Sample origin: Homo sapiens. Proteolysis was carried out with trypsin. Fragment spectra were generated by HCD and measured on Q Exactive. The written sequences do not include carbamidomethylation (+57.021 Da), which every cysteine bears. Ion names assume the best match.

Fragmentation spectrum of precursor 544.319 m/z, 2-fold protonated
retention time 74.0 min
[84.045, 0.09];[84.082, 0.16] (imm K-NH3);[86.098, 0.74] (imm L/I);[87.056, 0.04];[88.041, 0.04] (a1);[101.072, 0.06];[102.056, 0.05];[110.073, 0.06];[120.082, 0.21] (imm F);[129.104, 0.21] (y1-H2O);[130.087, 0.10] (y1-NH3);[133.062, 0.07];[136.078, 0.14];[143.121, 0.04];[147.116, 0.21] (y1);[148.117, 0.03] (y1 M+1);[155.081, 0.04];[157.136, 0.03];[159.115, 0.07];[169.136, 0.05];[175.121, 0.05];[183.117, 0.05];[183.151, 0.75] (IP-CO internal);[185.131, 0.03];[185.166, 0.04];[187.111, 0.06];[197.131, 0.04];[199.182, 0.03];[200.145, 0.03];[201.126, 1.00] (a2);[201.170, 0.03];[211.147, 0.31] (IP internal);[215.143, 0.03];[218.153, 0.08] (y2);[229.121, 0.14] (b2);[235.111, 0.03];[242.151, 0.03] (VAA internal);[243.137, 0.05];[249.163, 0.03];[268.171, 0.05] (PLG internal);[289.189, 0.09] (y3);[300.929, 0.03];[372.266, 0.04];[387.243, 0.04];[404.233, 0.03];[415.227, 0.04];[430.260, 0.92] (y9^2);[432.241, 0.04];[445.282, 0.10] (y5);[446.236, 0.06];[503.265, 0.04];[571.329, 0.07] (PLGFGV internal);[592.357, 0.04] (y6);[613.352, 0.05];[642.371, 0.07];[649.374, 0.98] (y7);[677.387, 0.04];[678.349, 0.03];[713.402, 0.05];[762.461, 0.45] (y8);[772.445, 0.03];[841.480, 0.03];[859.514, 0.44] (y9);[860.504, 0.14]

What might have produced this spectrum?
DIPLGFGVAAK
Estimated probability: 0.99

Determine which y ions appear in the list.
y1, y2, y3, y5, y6, y7, y8 and y9.

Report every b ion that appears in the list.
b2.

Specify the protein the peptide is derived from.
60S ribosome subunit biogenesis protein NIP7 homolog (NIP7, Q9Y221), residues 138 to 148.

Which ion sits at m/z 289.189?
Peak m/z 289.189 -> y3: the last 3 residues (AAK), charge 1+.